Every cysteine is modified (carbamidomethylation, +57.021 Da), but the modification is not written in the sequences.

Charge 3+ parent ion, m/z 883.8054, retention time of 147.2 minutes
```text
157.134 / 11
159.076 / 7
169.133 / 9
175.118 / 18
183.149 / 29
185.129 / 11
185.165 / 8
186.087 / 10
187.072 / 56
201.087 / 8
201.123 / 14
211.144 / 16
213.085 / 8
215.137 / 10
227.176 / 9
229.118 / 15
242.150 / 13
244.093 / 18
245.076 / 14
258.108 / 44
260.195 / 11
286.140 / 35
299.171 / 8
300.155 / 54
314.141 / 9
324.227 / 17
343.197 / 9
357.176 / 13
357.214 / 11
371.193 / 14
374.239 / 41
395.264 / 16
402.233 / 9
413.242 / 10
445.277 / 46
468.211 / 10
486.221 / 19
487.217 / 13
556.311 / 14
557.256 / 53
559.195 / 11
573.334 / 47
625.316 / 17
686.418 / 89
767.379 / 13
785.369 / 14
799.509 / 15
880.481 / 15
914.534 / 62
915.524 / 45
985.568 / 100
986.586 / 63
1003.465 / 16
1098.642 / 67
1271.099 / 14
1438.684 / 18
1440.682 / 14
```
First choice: ADLGEAPILANEDEIIADIIQANLK
Match probability: 99%
Not ruled out: -
Mods: none | Elemental formula: C116H193N29O41 | Mass error: +1.3 ppm | Share of listed intensity explained: 79% | Bonds covered: 17 of 24 | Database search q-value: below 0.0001 | Source protein: Catalase (SPO2184, Q5LRE6) | Organism: Ruegeria pomeroyi | Neutral mass: 2648.394 Da
Labelled peaks:
157.134: internal LA-CO
159.076: a2
183.149: internal PI-CO
185.129: internal LA
186.087: internal AN
187.072: b2
201.087: internal EA
201.123: internal DL-CO
211.144: internal PI
227.176: internal IL
229.118: internal DL
242.150: internal IQ
244.093: internal NE
245.076: internal ED
258.108: internal GEA
260.195: y2
286.140: internal DLG
299.171: internal LAN
300.155: b3
324.227: internal PIL
357.176: b4
357.214: y3-NH3
371.193: internal LGEA
374.239: y3
395.264: internal APIL
413.242: internal IIAD
445.277: y4
468.211: b5-H2O
486.221: b5
556.311: y5-NH3
557.256: b6
573.334: y5
686.418: y6
767.379: b8
799.509: y7
880.481: b9
914.534: y8
985.568: y9
1098.642: y10
1438.684: b14

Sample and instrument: Species listed for the study: Alteromonas macleodii and Ruegeria pomeroyi DSS-3. Sample details: strain: DSS-3; material: cells; medium: acetate. For digestion, trypsin was used. Spectra from Orbitrap Fusion.